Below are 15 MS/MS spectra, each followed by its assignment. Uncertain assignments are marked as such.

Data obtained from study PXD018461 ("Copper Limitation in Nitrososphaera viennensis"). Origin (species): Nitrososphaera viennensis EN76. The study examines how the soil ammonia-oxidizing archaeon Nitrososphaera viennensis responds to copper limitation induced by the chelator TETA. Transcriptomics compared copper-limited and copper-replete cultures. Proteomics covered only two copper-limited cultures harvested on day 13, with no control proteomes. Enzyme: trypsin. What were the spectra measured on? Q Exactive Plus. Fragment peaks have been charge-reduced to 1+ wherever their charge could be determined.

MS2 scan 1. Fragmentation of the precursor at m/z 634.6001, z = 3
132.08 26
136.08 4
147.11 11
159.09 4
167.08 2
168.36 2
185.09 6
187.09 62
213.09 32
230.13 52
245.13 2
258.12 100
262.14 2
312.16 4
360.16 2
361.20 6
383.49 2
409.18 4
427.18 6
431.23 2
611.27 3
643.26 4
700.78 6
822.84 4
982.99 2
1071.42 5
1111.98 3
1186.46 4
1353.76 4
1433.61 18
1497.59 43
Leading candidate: AWFPDVDEMMRDM[Oxidation]DK (likely) / AWFPDVDEMM[Oxidation]RDMDK (unlikely) / AWFPDVDEM[Oxidation]MRDMDK (unlikely)
Same sequence; the site is what is uncertain.
Precursor neutral mass: 1900.778 Da
Explained peaks for the leading candidate: y1 (147.11); y2 (262.14); y3 (409.18); y8 (1071.42); y9 (1186.46); y10^2 (643.26); y11^2 (700.78); y12 (1497.59); y13^2 (822.84); b2 (258.12); y10-CH4SO^2 (611.27); a2 (230.13); PD-CO internal (185.09); PD internal (213.09); FP internal (245.13); PDV internal (312.16); PDVD internal (427.18); imm W (159.09)

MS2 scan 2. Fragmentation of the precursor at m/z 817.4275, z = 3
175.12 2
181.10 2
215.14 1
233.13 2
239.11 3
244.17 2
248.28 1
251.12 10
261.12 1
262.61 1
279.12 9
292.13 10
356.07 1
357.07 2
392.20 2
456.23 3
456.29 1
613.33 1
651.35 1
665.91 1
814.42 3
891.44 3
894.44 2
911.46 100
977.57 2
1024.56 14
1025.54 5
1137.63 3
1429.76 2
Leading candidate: MFISTVETIYQIIPYYEALR (probable)
Backbone bonds with an ion: 8 of 19
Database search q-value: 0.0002
Precursor neutral mass: 2449.261 Da
Explained peaks: y1 (175.12); y5 (651.35); y6 (814.42); y7 (911.46); y7^2 (456.23); y8 (1024.56); y9 (1137.63); b2 (279.12); b3 (392.20); y7-NH3 (894.44); b8-H2O (891.44); a2 (251.12); TI internal (215.14); PY-CO internal (233.13); PY internal (261.12); YQ internal (292.13)

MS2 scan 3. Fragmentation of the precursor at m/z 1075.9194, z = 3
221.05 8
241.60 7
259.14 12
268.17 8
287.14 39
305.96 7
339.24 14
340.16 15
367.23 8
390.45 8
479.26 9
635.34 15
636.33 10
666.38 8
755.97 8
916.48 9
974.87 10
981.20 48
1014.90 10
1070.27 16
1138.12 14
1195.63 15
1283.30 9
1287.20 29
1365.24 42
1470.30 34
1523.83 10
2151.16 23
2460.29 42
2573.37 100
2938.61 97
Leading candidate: ANTPIGVLADTHLLSQAPPRLLAGGC[Carbamidomethyl]GDLVAK (possible)
Precursor neutral mass: 3224.736 Da
Explained peaks: y15 (1523.83); y24 (2460.29); y25 (2573.37); y25^2 (1287.20); y27^2 (1365.24); y29^2 (1470.30); b3 (287.14); b5-H2O (479.26); b7-H2O (635.34); b7-NH3 (636.33); b24-NH3^2 (1195.63); a3 (259.14); PIG internal (268.17); PIGV internal (367.23)

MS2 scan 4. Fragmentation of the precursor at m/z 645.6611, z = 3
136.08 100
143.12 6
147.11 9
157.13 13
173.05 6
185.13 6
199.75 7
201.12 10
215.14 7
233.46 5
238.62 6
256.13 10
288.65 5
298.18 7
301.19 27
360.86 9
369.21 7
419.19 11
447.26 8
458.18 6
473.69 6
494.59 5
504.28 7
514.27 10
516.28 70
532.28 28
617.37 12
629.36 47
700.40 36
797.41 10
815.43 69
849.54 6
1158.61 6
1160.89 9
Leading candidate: LATTLVEGDGYDAISQGPK (probable)
Backbone bonds with an ion: 7 of 18
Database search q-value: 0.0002
Precursor neutral mass: 1933.961 Da
Explained peaks: y1 (147.11); y3 (301.19); y5 (516.28); y6 (629.36); y7 (700.40); y8 (815.43); b2 (185.13); y8-H2O (797.41); b4-H2O (369.21); a2 (157.13); GD internal (173.05); IS internal (201.12); TL internal (215.14); imm Y (136.08)

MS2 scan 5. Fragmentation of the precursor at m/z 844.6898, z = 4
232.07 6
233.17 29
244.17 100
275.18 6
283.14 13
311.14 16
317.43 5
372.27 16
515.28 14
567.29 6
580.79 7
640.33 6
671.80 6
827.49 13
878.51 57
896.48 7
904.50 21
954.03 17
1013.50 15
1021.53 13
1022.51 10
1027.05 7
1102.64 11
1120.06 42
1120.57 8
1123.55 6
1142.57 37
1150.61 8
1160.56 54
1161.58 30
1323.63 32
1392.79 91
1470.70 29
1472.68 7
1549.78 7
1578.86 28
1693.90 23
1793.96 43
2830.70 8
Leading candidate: SLQDERLNGFYFIVDWPTSTKPFYVKPK (probable)
Backbone bonds with an ion: 10 of 27
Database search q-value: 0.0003
Precursor neutral mass: 3374.730 Da
Explained peaks: y2 (244.17); y3 (372.27); y7 (878.51); y12 (1392.79); y13 (1578.86); y14 (1693.90); y17^2 (1027.05); b9 (1013.50); b10 (1160.56); b10^2 (580.79); b11 (1323.63); b12 (1470.70); b10-H2O (1142.57); FY-CO internal (283.14); FY internal (311.14); PTSTK internal (515.28)

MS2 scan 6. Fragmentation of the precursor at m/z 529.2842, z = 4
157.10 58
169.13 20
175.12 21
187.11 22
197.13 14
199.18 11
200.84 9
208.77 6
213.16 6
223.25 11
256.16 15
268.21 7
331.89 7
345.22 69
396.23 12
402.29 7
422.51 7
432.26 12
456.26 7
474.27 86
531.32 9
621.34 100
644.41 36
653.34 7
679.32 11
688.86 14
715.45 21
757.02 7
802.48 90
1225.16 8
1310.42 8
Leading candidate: VPVFTHALHYGTAVFEGIR (probable)
Backbone bonds with an ion: 6 of 18
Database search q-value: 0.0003
Precursor neutral mass: 2113.108 Da
Explained peaks: y1 (175.12); y3 (345.22); y4 (474.27); y5 (621.34); y7^2 (396.23); b2 (197.13); y4-H2O (456.26); b12-H2O^2 (653.34); b13-H2O^2 (688.86); a2 (169.13)

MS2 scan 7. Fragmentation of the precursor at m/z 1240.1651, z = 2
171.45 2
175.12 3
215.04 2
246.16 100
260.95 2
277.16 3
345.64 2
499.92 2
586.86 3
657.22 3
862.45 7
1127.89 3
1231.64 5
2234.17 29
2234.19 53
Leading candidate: LYVANASLLTLETLDRTFPDAR (possible)
Precursor neutral mass: 2478.316 Da
Explained peaks: y1 (175.12); y2 (246.16); y7 (862.45); b2 (277.16); b20 (2234.17); p-NH3^2 (1231.64)

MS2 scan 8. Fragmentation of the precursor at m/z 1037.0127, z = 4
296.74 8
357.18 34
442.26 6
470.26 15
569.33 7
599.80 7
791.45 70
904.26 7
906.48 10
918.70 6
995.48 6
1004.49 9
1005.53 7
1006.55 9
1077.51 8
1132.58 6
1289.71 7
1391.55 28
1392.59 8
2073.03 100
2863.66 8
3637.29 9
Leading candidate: MVTGHSLTSYFTAGDVVDPEHDSAPLKNAVVDPDKYLR (possible)
Precursor neutral mass: 4144.022 Da
Explained peaks: y6 (791.45); y7 (906.48); y8 (1005.53); y11 (1289.71); y20^2 (1132.58); b10 (1077.51); p^2 (2073.03)

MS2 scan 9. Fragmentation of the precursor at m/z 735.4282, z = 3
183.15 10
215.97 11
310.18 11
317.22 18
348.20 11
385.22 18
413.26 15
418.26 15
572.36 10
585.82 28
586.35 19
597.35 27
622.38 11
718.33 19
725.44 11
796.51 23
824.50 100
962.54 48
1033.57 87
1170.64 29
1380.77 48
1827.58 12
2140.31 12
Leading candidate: VRGGQVKVPIHASNVMITGLK (probable)
Backbone bonds with an ion: 8 of 20
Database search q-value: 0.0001
Precursor neutral mass: 2203.263 Da
Explained peaks: y3 (317.22); y4 (418.26); y9 (962.54); y10 (1033.57); y11 (1170.64); y11^2 (585.82); y13 (1380.77); b6 (597.35); b7 (725.44); b8 (824.50); b11^2 (586.35); a8 (796.51); PIH internal (348.20)

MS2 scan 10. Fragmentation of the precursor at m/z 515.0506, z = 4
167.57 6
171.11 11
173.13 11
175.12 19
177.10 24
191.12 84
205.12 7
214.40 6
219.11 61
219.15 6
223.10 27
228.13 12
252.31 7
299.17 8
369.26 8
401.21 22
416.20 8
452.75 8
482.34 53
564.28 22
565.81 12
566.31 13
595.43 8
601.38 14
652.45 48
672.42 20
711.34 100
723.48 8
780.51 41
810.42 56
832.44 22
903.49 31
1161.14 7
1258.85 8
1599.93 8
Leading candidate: RIVILGAGFGGLAC[Carbamidomethyl]ANALRK (confident)
Backbone bonds with an ion: 10 of 19
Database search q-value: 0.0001
Precursor neutral mass: 2056.173 Da
Explained peaks: y5 (601.38); y6 (672.42); y7 (832.44); y8 (903.49); y11^2 (565.81); b3 (369.26); b4 (482.34); b5 (595.43); b6 (652.45); b8 (780.51); GGL internal (228.13); NAL internal (299.17)

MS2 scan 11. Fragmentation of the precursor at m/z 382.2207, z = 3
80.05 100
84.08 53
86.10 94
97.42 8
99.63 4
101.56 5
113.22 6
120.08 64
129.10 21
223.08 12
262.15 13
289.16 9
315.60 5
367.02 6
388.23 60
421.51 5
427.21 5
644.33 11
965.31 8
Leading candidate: KDVPGFIVNR (probable)
Backbone bonds with an ion: 3 of 9
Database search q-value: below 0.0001
Precursor neutral mass: 1143.640 Da
Explained peaks: y2 (289.16); y3 (388.23); b6 (644.33); imm K-NH3 (84.08); imm L/I (86.10); imm F (120.08)

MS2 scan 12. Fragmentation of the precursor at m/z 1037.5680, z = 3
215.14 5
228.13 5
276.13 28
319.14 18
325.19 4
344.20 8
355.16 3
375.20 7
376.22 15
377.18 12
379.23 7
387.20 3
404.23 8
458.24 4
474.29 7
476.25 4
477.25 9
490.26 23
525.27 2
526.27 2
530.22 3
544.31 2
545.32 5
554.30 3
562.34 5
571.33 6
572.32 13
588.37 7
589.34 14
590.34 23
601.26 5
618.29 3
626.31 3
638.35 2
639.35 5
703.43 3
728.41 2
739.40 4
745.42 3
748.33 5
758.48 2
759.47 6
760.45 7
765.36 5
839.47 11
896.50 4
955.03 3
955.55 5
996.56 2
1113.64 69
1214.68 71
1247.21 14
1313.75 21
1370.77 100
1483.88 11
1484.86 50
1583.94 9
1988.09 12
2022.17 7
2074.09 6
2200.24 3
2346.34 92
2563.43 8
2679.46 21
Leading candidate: FGNIDAFPNLLGGGLAVKEEREPLVDVIK (probable)
Backbone bonds with an ion: 7 of 28
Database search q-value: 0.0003
Precursor neutral mass: 3109.682 Da
Explained peaks: y4 (474.29); y18^2 (955.03); y19 (2022.17); y22 (2346.34); y23^2 (1247.21); y25 (2679.46); b3 (319.14); b6 (618.29); b7 (765.36); y10-H2O^2 (590.34); b5-NH3 (530.22); b6-NH3 (601.26); b7-NH3 (748.33); LGG internal (228.13); PNL internal (325.19)

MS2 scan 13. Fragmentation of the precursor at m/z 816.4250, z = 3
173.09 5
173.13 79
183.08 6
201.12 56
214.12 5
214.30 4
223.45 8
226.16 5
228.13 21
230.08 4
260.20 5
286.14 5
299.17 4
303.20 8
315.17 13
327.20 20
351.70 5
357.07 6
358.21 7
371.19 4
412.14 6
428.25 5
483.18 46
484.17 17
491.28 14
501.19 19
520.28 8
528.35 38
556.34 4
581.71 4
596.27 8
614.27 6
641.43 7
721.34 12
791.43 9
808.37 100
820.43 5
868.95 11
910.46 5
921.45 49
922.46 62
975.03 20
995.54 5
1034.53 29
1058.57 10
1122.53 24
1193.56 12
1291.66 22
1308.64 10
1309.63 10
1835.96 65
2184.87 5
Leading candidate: TVNLKAGGTNTVADAIISDDSGSIK (probable)
Backbone bonds with an ion: 11 of 24
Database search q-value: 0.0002
Precursor neutral mass: 2446.253 Da
Explained peaks: y2 (260.20); y5 (491.28); y7 (721.34); y8 (808.37); y9 (921.45); y10 (1034.53); y13 (1291.66); b2 (201.12); b3 (315.17); b4 (428.25); b5 (556.34); b11-H2O^2 (520.28); a2 (173.13); a5 (528.35); VN internal (214.12); NL internal (228.13); VAD internal (286.14); VNL internal (327.20); ADAI internal (371.19)

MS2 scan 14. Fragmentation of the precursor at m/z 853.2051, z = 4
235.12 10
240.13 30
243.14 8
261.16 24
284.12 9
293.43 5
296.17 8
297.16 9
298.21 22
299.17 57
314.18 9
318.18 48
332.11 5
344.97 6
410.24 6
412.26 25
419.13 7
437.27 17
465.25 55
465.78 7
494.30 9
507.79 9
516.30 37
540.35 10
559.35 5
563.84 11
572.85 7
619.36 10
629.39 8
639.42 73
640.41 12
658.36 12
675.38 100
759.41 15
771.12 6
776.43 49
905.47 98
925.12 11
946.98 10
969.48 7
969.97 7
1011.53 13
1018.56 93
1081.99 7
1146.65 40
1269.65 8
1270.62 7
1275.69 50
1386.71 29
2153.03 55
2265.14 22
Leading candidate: KNAIIVPHGTLISQMSSDEIEKIETPIFGNK (confident)
Backbone bonds with an ion: 21 of 30
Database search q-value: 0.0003
Precursor neutral mass: 3408.791 Da
Explained peaks: y2 (261.16); y3 (318.18); y4 (465.25); y6 (675.38); y7 (776.43); y8 (905.47); y9 (1018.56); y10 (1146.65); y11 (1275.69); y13^2 (759.41); y17^2 (969.48); y19 (2153.03); b2 (243.14); b3 (314.18); b5 (540.35); b6 (639.42); b8^2 (437.27); b9^2 (465.78); b10^2 (516.30); b11^2 (572.85); b12^2 (629.39); b18^2 (946.98); b19^2 (1011.53); y6-NH3 (658.36); b3-H2O (296.17); b3-NH3 (297.16); b4-NH3 (410.24); b10-NH3^2 (507.79); b11-H2O^2 (563.84); PH internal (235.12); AII internal (298.21); NAI internal (299.17); SDE internal (332.11); NAII internal (412.26); PHGTLI internal (619.36)

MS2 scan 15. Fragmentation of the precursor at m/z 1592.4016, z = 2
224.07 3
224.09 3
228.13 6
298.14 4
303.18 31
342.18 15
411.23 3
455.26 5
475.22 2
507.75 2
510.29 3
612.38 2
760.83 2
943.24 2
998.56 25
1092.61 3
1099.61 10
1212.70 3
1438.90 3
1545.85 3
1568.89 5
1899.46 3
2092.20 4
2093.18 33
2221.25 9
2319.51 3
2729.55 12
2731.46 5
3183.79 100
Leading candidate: INNIPAELVQPEVAKELLLTPLTLVGDQR (probable)
Backbone bonds with an ion: 9 of 28
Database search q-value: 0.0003
Precursor neutral mass: 3182.789 Da
Explained peaks: y2 (303.18); y4 (475.22); y9 (998.56); y10 (1099.61); y11 (1212.70); y19 (2092.20); y25 (2729.55); b2 (228.13); b3 (342.18); b4 (455.26); b10 (1092.61); p (3183.79); PAE internal (298.14); IPAE internal (411.23)